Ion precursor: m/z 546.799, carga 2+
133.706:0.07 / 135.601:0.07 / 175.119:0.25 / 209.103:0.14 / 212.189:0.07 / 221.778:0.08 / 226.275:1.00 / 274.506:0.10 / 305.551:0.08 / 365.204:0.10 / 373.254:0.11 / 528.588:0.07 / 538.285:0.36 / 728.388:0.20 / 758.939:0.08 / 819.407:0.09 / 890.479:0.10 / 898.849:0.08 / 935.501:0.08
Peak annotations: 175.12 = y1 | 209.10 = b2 | 365.20 = b3 | 373.25 = y3 | 538.29 = prec-NH3 2+ | 728.39 = y6 | 819.41 = b7
Interpretation: HARPEEVVR
Assignment confidence: 98%
Other contenders: none
Modifications: none
Formula: C46H77N17O14
Monoisotopic mass: 1091.5836 Da
Explained intensity: 40%
Bonds covered: 5 of 8
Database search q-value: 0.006
Neutral mass: 1091.583 Da

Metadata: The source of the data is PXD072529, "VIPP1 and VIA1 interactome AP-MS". The study's record names Synechocystis sp. PCC 6803 and Chlamydomonas reinhardtii. Recorded for this sample: extract: co-immunoprecipitation eluate, in-gel trypsin digest. Digestion: trypsin. Fragmentation was carried out by HCD.